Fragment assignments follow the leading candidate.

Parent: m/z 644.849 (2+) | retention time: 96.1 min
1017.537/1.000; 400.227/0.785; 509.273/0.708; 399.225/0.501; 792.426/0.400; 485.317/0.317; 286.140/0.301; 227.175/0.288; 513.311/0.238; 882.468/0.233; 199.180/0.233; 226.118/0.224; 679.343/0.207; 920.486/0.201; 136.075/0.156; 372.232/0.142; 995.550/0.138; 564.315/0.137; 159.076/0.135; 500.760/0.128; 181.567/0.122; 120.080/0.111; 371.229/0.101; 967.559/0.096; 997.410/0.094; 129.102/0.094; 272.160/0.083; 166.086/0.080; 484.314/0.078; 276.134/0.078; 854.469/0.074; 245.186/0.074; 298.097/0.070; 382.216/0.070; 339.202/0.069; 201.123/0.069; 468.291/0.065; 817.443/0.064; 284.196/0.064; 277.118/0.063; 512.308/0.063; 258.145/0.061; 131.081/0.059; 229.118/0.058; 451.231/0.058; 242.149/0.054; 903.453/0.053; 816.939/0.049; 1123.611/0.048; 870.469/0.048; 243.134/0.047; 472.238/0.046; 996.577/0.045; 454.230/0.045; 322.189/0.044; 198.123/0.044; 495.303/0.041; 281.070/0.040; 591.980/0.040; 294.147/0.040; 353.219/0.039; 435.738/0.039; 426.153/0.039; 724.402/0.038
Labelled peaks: 1017.537 is y8+, 509.273 is y8++, 792.426 is y6+, 679.343 is y5+, 920.486 is y7+, 564.315 is y4+, 159.076 is b2+, 500.760 is y8-NH3++, 120.080 is imm. F, 272.160 is b3+, 166.086 is y1+, 339.202 is internal LPQ, 131.081 is a2+, 451.231 is y3+, 903.453 is y7-NH3+, 1123.611 is b10+, 454.230 is internal PQLD, 322.189 is y2+
Sequence: SALPQLDIERF - near certain
PTMs: none
Monoisotopic mass: 1287.6823 Da
Stretches of unproven order: S1-A2

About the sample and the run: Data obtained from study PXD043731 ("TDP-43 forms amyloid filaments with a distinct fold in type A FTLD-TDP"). Species: Homo sapiens. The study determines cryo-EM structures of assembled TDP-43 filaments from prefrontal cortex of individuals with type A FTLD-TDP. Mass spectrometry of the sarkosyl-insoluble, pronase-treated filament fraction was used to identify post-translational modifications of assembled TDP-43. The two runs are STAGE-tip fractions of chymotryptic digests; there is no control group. enzyme=chymotrypsin. Peptides were fragmented with HCD and the spectra were recorded on Orbitrap Eclipse.